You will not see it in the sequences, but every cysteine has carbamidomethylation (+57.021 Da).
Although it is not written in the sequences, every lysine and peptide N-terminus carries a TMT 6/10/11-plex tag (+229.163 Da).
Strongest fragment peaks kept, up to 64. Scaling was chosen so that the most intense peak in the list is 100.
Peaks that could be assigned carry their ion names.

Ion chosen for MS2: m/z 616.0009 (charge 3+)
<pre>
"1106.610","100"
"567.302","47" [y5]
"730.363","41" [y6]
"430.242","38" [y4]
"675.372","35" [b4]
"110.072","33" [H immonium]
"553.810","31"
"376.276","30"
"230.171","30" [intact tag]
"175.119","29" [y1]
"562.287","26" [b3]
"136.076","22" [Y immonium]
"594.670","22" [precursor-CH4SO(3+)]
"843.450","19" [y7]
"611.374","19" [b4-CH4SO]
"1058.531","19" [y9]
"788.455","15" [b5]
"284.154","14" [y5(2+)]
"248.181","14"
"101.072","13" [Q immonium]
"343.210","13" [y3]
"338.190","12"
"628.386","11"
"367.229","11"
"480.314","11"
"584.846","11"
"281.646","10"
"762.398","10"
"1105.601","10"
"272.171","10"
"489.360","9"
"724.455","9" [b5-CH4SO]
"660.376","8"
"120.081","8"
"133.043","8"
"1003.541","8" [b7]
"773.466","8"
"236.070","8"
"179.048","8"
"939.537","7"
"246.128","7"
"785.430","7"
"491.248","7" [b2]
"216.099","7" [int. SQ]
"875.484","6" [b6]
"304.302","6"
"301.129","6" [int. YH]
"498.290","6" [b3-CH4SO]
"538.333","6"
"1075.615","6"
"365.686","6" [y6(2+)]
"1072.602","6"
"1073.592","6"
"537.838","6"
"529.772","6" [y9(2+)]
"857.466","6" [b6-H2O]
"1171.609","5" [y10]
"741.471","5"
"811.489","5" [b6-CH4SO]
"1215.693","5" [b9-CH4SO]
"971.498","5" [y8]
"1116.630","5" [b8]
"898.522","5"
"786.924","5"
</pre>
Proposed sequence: NM[+15.9949]ALLSQLYHSPAR - 0.99
Modifications: oxidation on M2 | Mass error: +2.1 ppm | Intensity explained: 57% | Backbone bonds with an ion: 11 of 13 | From protein: ELAV-like protein 1 (Elavl1, B5DF91) | Position in protein: 192-205 | Species: Rattus norvegicus | Order taken from the database: N1-M2, P12-A13

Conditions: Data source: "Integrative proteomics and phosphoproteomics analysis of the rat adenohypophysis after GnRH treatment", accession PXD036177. The sample material stems from Rattus norvegicus. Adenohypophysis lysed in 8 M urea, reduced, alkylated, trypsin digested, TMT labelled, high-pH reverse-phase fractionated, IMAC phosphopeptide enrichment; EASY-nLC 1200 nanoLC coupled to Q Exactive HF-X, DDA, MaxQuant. Recorded for this sample: material: adenohypophysis; multiplexed conditions: negative control and GnRH (gonadorelin) treated. Proteins were proteolysed with trypsin. The fragments were produced by HCD.